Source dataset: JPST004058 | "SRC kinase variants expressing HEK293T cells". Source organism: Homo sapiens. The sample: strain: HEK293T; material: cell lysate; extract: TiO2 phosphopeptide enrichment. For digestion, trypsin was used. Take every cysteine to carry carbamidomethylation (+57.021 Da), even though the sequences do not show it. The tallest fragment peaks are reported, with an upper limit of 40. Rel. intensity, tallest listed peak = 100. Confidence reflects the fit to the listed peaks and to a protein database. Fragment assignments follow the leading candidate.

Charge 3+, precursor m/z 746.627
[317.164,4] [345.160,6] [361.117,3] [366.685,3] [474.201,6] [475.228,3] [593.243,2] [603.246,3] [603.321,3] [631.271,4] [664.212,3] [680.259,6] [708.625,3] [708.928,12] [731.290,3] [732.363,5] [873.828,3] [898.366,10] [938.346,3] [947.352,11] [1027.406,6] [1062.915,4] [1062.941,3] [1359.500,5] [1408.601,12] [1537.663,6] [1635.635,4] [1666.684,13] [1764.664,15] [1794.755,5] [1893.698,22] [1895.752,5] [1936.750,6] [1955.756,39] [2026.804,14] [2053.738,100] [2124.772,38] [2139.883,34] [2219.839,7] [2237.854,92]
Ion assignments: 317.164 a3; 345.160 b3; 361.117 internal ACE; 366.685 y7^2+; 474.201 b4; 603.246 b5; 603.321 y6; 631.271 y12-H3PO4^2+; 680.259 y12^2+; 708.928 y18^3+; 732.363 y7; 873.828 y15-H2O^2+; 898.366 y16-H3PO4^2+; 938.346 y16-H2O^2+; 947.352 y16^2+; 1359.500 y12; 1408.601 y13-H3PO4; 1635.635 y14; 1666.684 y15-H3PO4; 1764.664 y15; 1893.698 y16; 1955.756 y17-H3PO4; 2026.804 y18-H3PO4; 2053.738 y17; 2124.772 y18; 2237.854 prec
Sequence: IACEEEFSDS[+79.9663]EEEGEGGRK
Estimated probability: 65%
Close rivals: IACEEEFS[+79.9663]DSEEEGEGGRK, 35%
Protein match: Histone deacetylase 1 (HDAC1, Q13547); Position in protein: 414-432; Species: Homo sapiens; Measured neutral mass: 2236.859 Da